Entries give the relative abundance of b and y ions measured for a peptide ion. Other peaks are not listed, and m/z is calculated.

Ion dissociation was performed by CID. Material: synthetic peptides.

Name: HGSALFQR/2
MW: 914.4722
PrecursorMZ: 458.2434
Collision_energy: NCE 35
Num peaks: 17
175.119 20 y1
195.088 51 b2
282.120 8 b3
303.178 4 y2
307.158 2 b6²⁺
353.157 11 b4
361.203 2 y6²⁺
371.188 5 b7²⁺
389.714 2 y7²⁺
450.246 100 y3
466.241 8 b5
563.330 14 y4
613.309 7 b6
634.367 26 y5
721.399 59 y6
741.368 10 b7
778.421 86 y7

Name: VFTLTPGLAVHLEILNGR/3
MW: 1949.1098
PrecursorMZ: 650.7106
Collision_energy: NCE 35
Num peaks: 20
247.144 6 b2
346.183 1 y3
348.192 3 b3
461.276 2 b4
476.272 2 y8²⁺
525.806 5 y9²⁺
561.325 3 y10²⁺
562.324 94 b5
568.827 2 b11²⁺
617.867 3 y11²⁺
694.904 100 y13²⁺
701.394 2 y6
745.428 50 y14²⁺
746.432 12 b14²⁺
801.970 16 y15²⁺
802.974 4 b15²⁺
814.478 2 y7
852.494 79 y16²⁺
926.028 3 y17²⁺
951.537 1 y8

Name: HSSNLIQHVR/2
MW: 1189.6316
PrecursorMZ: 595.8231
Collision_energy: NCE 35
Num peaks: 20
175.119 17 y1
225.098 42 b2
274.187 6 y2
312.130 2 b3
411.246 31 y3
426.173 6 b4
440.262 2 y7²⁺
459.233 6 b8²⁺
483.778 12 y8²⁺
508.767 4 b9²⁺
527.294 54 y9²⁺
539.305 77 y4
652.389 67 y5
765.473 15 y6
780.400 17 b7
879.516 33 y7
917.459 12 b8
966.548 100 y8
1016.527 56 b9
1053.580 52 y9

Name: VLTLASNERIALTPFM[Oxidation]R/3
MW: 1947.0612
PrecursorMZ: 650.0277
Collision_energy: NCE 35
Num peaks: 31
213.160 4 b2
283.641 4 y4²⁺
314.207 3 b3
334.165 2 y5²⁺
390.707 2 y6²⁺
426.226 3 y7²⁺
427.292 2 b4
469.223 2 y3
492.777 5 b9²⁺
498.329 4 b5
549.319 11 b10²⁺
560.818 2 y9²⁺
566.276 28 y4
585.361 27 b6
625.340 6 y10²⁺
641.380 16 b12²⁺
667.323 20 y5
682.361 16 y11²⁺
691.904 23 b13²⁺
725.877 29 y12²⁺
761.396 31 y13²⁺
780.407 15 y6
817.938 23 y14²⁺
851.444 8 y7
868.462 100 y15²⁺
925.004 4 y16²⁺
964.528 1 y8
984.547 3 b9
1097.631 3 b10
1168.668 3 b11
1281.753 1 b12

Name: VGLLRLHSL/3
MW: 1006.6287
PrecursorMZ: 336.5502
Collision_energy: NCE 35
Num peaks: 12
132.102 1 y1
157.097 3 b2
219.134 3 y2
235.142 2 y4²⁺
270.181 3 b3
313.193 2 y5²⁺
326.729 5 b6²⁺
369.735 4 y6²⁺
395.258 4 b7²⁺
426.277 26 y7²⁺
438.774 6 b8²⁺
454.787 100 y8²⁺

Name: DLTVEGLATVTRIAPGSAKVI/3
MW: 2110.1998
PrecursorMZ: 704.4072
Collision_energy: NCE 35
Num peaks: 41
229.118 4 b2
231.170 2 y2
330.166 3 b3
336.208 17 y7²⁺
371.727 3 y8²⁺
428.269 2 y9²⁺
429.234 3 b4
430.302 2 y4
506.319 5 y10²⁺
517.334 3 y5
556.843 5 y11²⁺
558.277 5 b5
574.356 6 y6
606.377 4 y12²⁺
615.298 4 b6
628.846 25 b12²⁺
656.901 7 y13²⁺
671.409 100 y7
685.388 32 b13²⁺
692.420 21 y14²⁺
720.906 40 b14²⁺
728.383 2 b7
742.446 20 y8
748.962 2 y15²⁺
769.433 6 b15²⁺
777.472 24 y16²⁺
797.944 1 b16²⁺
799.420 3 b8
841.994 49 y17²⁺
855.530 8 y9
876.978 8 b18²⁺
891.528 24 y18²⁺
900.467 3 b9
941.026 18 b19²⁺
942.052 59 y19²⁺
990.560 13 b20²⁺
999.536 2 b10
1100.583 2 b11
1256.684 3 b12
1369.769 1 b13
1440.806 8 b14

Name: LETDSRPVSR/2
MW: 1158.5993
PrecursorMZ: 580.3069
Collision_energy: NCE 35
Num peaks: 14
175.119 2 y1
243.134 4 b2
262.151 2 y2
351.674 100 b6²⁺
400.201 1 b7²⁺
408.720 2 y7²⁺
458.272 27 y4
459.209 27 b4
523.765 2 y9²⁺
701.405 3 y6
702.342 9 b6
799.394 2 b7
898.463 2 b8
985.495 4 b9

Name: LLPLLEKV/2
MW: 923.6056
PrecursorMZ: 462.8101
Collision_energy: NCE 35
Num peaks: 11
227.175 30 b2
246.181 1 y2
349.726 100 y6²⁺
375.224 2 y3
404.271 7 b7²⁺
437.312 1 b4
488.308 2 y4
550.396 2 b5
679.439 4 b6
698.445 85 y6
807.534 6 b7

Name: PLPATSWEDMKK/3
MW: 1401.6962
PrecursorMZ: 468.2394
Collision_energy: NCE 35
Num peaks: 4
211.144 7 b2
596.787 100 y10²⁺
650.318 1 y5
653.329 3 y11²⁺